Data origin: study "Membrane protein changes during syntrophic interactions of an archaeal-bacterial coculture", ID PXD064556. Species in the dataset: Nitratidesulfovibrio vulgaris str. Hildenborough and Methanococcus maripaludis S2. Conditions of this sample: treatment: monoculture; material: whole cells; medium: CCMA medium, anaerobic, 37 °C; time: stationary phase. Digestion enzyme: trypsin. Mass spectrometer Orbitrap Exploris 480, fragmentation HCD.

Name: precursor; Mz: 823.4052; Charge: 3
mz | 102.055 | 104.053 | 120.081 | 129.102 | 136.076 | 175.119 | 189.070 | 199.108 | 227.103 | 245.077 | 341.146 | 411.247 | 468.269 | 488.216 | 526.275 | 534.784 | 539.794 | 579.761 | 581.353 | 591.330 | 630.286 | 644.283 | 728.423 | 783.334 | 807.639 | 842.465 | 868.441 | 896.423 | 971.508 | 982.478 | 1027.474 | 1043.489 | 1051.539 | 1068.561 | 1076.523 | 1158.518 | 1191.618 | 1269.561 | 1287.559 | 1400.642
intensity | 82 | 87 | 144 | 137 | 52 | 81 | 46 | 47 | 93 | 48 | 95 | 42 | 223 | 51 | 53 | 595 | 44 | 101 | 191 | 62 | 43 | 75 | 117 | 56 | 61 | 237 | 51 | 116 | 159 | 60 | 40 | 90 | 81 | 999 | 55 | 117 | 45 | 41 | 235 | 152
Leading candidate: MGSSYKELFDELPENFIGHVR (almost certain, 99%)
Mods: none; Calculated monoisotopic mass: 2467.1842 Da; Matched intensity: 89%; Backbone bonds with an ion: 14 of 20; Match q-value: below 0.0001; Organism: Methanococcus maripaludis; Observed mass: 2467.194 Da; Stretches of unproven order: M1-G2, S3-E7, H19-V20
Peak identities:
102.055  Imm-E
104.053  Imm-M
120.081  Imm-F
136.076  Imm-Y
175.119  y1
189.070  b2
199.108  internal PE-CO
227.103  internal PE
245.077  internal DE
341.146  internal PEN
411.247  y3
468.269  y4
488.216  internal PENF
526.275  y9-NH3++
534.784  y9++
579.761  b10++
581.353  y5
591.330  y10++
644.283  b11++
728.423  y6
783.334  b7
842.465  y7
896.423  b8
971.508  y8
1043.489  b9
1051.539  y9-NH3
1068.561  y9
1158.518  b10
1287.559  b11
1400.642  b12